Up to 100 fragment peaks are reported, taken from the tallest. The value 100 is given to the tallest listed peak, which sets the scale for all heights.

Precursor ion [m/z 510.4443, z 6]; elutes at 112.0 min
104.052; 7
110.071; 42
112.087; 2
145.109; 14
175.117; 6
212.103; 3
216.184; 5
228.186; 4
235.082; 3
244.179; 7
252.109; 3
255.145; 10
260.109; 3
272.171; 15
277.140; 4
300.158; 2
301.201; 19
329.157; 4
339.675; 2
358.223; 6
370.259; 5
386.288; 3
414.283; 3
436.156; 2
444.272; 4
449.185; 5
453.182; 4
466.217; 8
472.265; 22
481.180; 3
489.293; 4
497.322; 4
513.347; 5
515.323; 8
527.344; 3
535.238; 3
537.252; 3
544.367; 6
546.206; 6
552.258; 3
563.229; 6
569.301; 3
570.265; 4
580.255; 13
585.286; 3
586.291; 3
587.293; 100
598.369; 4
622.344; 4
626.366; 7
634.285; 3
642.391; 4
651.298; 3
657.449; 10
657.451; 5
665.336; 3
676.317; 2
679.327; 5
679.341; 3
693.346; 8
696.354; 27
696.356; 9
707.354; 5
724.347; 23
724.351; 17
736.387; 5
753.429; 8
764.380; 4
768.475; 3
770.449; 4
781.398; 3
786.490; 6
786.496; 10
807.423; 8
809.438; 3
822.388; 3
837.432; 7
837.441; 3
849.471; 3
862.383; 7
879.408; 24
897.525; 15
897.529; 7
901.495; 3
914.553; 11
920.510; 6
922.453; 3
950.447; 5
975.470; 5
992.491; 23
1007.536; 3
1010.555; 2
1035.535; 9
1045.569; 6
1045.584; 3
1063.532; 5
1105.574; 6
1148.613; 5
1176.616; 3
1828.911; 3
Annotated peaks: 104.052: immonium M; 110.071: immonium H; 112.087: immonium R-NH3; 145.109: intact tag; 175.117: y1; 216.184: a1; 244.179: b1; 252.109: NH internal; 255.145: y2-NH3; 272.171: y2; 301.201: b2; 329.157: RGD internal; 358.223: b3; 370.259: K(+144.10)P internal; 386.288: LK(+144.10) internal; 444.272: a4; 466.217: HRGD internal; 472.265: b4; 527.344: y3-NH3; 544.367: y3; 570.265: b5-NH3; 587.293: b5; 657.451: y4; 696.354: a6; 724.351: b6; 768.475: y5-H2O; 786.496: y5; 809.438: a7; 837.432: b7; 897.529: y6-NH3; 914.553: y6; 1007.536: b9; 1045.569: y17-H2O++; 1045.584: y7; 1063.532: b19-H2O++; 1828.911: b16
Likeliest peptide: (+144.10)-VGGNDHLLGELNHRGDALMQELK(+144.10)PR
Confidence: very strong
Chemical formula: C125[13C]6H217N41[15N]2O39S | Theoretical neutral mass: 3056.6182 Da | Precursor error: +1.3 ppm | Species: Acidithiobacillus ferrooxidans

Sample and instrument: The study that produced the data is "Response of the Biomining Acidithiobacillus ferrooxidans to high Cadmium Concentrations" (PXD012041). The sample analysed here came from Acidithiobacillus ferrooxidans ATCC 53993. Digestion protease: trypsin. Spectrometer: TripleTOF 5600.